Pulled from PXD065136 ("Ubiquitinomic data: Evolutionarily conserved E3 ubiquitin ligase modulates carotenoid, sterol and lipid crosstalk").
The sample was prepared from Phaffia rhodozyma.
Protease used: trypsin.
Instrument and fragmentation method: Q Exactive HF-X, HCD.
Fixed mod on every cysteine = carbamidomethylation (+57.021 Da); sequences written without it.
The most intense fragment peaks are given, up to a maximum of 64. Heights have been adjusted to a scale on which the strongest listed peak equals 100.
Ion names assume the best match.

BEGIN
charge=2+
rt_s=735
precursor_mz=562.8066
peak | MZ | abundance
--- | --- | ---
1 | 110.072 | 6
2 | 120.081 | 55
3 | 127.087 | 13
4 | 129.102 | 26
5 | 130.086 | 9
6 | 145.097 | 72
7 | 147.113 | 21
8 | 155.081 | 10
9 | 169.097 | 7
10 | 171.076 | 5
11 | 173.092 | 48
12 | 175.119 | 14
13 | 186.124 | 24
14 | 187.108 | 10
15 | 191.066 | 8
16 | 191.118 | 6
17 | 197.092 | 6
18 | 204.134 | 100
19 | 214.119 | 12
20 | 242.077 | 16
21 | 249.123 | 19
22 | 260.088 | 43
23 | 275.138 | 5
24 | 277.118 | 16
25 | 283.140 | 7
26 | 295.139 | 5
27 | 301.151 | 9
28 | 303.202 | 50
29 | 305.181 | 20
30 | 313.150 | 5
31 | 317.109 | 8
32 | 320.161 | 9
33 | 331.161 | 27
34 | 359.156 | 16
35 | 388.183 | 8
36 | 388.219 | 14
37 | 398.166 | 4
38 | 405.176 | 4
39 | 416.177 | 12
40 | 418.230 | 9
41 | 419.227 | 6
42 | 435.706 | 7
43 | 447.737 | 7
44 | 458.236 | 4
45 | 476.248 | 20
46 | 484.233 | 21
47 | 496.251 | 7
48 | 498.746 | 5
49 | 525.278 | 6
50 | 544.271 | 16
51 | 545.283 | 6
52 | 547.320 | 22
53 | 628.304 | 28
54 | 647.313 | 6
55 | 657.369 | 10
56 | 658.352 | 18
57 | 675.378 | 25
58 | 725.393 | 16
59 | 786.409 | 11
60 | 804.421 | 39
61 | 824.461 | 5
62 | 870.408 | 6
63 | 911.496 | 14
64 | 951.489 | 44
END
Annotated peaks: 110.072 is H immonium, 129.102 is y1-H2O+, 130.086 is y1-NH3+, 147.113 is y1+, 186.124 is a2+, 187.108 is y2-NH3+, 197.092 is b2-NH3+, 204.134 is y2+, 214.119 is b2+, 283.140 is b3-H2O+, 301.151 is b3+, 388.219 is y4+, 447.737 is y9-NH3++, 525.278 is y5+, 725.393 is y7+, 824.461 is y8+, 911.496 is y9+
Candidate sequences:
#1 VNSVTVHPSGK - 0.99
Formula: C48H81N15O16; Monoisotopic mass: 1123.5986 Da; Precursor error: +0.1 ppm; Intensity explained: 26%; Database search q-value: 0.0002; From protein: WD40 repeat-containing protein (A0A0F7SQ34); Residues: 276-286; Measured neutral mass: 1123.599 Da; Order not fixed by the main ion series: V1-N2, T5-V6, P8-S9